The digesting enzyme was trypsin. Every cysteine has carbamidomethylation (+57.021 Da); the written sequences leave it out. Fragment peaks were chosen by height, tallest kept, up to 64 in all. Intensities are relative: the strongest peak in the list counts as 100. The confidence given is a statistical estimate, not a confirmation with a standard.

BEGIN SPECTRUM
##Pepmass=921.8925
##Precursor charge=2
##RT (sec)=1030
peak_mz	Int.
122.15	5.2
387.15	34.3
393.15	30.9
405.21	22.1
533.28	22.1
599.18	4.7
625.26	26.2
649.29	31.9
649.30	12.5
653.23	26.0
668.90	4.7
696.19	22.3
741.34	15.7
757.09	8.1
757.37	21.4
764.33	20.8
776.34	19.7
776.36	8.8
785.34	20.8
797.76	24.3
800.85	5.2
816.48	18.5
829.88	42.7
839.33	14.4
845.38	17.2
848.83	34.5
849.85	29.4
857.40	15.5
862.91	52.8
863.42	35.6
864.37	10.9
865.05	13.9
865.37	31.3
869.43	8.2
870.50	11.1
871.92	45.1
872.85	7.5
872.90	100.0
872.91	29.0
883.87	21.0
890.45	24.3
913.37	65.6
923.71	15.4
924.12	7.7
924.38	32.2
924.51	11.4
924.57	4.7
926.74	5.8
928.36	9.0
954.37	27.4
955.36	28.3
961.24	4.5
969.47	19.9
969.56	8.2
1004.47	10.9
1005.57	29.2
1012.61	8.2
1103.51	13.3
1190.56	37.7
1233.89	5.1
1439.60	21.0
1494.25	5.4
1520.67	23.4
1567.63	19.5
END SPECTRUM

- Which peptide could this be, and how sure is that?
  NKS[Phospho]NESVDIQDQEEK
Reliability: secure

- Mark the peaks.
  y6 = 776.34, y8 = 1004.47, y9 = 1103.51, y10 = 1190.56, b5 = 653.23, b7 = 839.33, b8 = 954.37, b13 = 1567.63, b14^2 = 848.83, b7-98 = 741.34, b9-98 = 969.47, precursor-98^2 = 872.90, precursor-17^2 = 913.37, internal QEE = 387.15

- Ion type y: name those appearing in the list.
  y6, y8, y9 and y10.

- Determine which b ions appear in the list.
  b5, b7, b8, b13 and b14.

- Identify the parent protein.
  Telomere-associated protein RIF1 (RIF1, Q5UIP0), residues 1574 to 1588.